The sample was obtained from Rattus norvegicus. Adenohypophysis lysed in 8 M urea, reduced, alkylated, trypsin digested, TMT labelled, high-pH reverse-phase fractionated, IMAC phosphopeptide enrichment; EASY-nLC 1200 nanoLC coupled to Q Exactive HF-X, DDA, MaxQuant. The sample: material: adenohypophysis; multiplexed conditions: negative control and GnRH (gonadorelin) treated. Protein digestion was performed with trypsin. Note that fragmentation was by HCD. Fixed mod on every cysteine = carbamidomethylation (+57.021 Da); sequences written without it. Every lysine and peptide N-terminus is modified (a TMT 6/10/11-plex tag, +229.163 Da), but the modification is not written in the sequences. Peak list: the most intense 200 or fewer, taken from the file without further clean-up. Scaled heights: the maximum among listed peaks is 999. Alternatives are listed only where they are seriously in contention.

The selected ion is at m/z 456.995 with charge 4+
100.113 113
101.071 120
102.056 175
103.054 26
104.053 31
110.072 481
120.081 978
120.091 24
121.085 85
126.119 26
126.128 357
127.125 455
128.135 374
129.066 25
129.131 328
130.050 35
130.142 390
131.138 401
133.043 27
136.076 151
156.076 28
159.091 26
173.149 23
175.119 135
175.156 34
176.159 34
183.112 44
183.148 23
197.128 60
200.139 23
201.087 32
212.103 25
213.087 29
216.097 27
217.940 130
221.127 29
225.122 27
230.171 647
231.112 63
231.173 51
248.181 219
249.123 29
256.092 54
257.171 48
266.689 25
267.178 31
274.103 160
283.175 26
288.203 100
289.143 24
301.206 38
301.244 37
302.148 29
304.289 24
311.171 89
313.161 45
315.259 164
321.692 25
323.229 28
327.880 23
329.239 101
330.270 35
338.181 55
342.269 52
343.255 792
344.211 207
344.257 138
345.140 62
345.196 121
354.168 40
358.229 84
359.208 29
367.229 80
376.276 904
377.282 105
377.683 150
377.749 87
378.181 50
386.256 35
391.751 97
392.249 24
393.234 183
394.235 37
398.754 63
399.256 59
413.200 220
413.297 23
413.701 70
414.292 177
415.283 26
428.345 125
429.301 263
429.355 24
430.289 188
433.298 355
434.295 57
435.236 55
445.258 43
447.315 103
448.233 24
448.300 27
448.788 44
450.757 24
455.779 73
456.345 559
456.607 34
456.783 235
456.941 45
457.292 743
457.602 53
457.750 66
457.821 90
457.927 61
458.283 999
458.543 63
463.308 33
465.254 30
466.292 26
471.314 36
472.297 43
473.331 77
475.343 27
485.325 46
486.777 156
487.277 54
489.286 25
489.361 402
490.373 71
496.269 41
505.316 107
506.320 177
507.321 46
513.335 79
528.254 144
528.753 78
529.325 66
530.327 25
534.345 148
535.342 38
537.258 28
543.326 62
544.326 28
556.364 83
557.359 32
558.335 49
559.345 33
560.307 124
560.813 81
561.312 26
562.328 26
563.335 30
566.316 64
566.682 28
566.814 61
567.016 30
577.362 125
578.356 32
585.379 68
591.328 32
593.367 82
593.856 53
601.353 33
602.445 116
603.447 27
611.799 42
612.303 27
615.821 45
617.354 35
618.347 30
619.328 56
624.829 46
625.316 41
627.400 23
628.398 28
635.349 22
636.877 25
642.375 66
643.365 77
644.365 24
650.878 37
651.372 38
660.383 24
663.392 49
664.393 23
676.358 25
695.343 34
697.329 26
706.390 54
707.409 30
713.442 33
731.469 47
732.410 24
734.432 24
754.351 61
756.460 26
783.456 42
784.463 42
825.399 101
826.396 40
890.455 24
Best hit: HEEEAFTAFTGK
Confidence: 99%
Modified residues: only the fixed ones
Elemental formula: C77[13C]8H127N17[15N]2O25
Theoretical neutral mass: 1823.9460 Da
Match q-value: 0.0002
Measured neutral mass: 1823.951 Da
Assigned peaks: y1 376.276, y2 433.298, y3 534.345, b1 367.229, b2 496.269, b3 625.316, b3 2+ 313.161, b4 754.351, b4 2+ 377.683, b5 825.399, b5 2+ 413.200, b7 2+ 537.258, y5-H2O 734.432, b7-H2O 2+ 528.254, immonium E 102.056, immonium H 110.072, immonium F 120.081, intact tag 230.171, reporter ion 126.119, reporter ion 126.128, reporter ion 127.125, reporter ion 128.135, reporter ion 129.131, reporter ion 130.142, reporter ion 131.138, immonium F isotope 121.085, intact tag isotope 231.173, y1 isotope 377.282, b4 2+ isotope 378.181, b5 2+ isotope 413.701, b7-H2O 2+ isotope 528.753, b5 isotope 826.396